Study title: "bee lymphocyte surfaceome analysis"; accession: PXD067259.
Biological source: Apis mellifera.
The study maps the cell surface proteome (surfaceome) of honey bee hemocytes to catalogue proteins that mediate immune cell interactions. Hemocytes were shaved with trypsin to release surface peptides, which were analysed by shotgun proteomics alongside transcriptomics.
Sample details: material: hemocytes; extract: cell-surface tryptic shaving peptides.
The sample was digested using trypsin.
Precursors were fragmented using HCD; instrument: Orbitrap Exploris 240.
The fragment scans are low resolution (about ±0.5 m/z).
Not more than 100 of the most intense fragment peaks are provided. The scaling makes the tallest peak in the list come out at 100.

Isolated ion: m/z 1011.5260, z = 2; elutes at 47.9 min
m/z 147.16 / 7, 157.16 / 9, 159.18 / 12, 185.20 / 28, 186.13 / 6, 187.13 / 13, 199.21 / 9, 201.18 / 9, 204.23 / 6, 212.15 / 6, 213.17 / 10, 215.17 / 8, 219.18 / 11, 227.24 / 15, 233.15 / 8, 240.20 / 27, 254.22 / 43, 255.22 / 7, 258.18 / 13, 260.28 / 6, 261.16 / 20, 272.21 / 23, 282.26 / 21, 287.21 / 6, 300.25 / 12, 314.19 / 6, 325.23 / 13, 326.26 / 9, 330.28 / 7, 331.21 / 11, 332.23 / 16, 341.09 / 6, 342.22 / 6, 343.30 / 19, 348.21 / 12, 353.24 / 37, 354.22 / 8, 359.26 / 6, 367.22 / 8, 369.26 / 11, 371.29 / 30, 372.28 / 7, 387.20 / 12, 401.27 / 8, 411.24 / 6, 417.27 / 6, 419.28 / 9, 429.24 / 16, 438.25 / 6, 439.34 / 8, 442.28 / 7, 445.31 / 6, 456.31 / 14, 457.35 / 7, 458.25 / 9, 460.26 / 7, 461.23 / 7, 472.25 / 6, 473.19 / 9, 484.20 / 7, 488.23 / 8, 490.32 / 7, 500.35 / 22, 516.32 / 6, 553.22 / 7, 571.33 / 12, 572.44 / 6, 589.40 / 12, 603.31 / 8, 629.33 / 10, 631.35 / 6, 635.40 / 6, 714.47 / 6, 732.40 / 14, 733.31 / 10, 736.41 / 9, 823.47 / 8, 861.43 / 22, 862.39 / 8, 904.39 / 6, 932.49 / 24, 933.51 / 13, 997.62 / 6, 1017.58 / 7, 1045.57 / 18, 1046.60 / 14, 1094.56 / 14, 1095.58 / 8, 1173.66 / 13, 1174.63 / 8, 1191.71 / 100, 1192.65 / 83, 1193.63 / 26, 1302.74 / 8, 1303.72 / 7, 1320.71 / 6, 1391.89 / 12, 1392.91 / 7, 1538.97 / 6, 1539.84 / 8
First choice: IASVIFAEPPSSSFEEALK
How sure: 99%
Monoisotopic mass: 2021.0357 Da
Mass error: +0.9 ppm
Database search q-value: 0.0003
Matched peaks: {"y1+": 147.16, "a2+": 157.16, "b2+": 185.20, "b3-H2O+": 254.22, "y2+": 260.28, "b3+": 272.21, "y3-NH3+": 314.19, "y3+": 331.21, "a4+": 343.30, "b4-H2O+": 353.24, "b4+": 371.29, "b4+ 13C": 372.28, "y4-H2O+": 442.28, "a5+": 456.31, "y4+": 460.26, "y9-H2O++": 490.32, "y5-H2O+": 571.33, "y5+": 589.40, "b6+": 631.35, "y6+": 736.41, "y7+": 823.47, "y10+": 1094.56, "y10+ 13C": 1095.58, "y11-H2O+": 1173.66, "y11+": 1191.71, "y11+ 13C": 1192.65, "y12+": 1320.71}